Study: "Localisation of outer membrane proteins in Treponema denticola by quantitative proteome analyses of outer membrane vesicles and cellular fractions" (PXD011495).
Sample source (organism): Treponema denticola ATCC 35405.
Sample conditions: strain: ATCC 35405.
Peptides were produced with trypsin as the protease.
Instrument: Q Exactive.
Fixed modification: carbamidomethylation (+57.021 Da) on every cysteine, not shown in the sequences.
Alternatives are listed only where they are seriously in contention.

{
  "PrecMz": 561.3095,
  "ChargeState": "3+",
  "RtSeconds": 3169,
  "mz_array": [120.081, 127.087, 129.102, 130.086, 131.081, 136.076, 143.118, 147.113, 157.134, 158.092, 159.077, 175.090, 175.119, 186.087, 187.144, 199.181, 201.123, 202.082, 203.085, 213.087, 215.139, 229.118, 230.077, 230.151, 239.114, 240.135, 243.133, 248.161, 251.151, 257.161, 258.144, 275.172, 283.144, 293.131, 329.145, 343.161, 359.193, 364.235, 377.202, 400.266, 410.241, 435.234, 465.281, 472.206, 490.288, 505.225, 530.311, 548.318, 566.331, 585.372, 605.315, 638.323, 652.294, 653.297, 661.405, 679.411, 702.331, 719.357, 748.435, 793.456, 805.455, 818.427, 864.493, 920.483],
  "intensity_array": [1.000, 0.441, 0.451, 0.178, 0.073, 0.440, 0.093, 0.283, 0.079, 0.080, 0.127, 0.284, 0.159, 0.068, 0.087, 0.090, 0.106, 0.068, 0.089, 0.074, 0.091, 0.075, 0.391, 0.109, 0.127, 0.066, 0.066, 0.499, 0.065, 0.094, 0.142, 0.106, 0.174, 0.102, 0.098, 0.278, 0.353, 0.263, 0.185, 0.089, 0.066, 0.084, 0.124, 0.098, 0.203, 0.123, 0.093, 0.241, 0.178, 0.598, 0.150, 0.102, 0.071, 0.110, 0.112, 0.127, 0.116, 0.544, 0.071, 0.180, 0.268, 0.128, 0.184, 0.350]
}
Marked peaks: y1 at 147.113, y2 at 248.161, y3 at 377.202, y4 at 490.288, y5 at 605.315, y6 at 719.357, y7 at 818.427, b3 at 364.235, b4 at 465.281, b5 at 566.331, b6 at 679.411, b7 at 793.456, b8 at 864.493, y1-H2O at 129.102, y1-NH3 at 130.086, y2-H2O at 230.151, y3-H2O at 359.193, y6-NH3 at 702.331, b5-H2O at 548.318, b6-H2O at 661.405, a2 at 199.181, internal-VND at 329.145, internal-NDI at 343.161, internal-NDIE at 472.206
Hits: {"IIHTTLNAVNDIETK": "99%"}
Molecular formula: C73H124N20O25
Calculated monoisotopic mass: 1680.9046 Da
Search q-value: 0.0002
Order taken from the database: I1-H3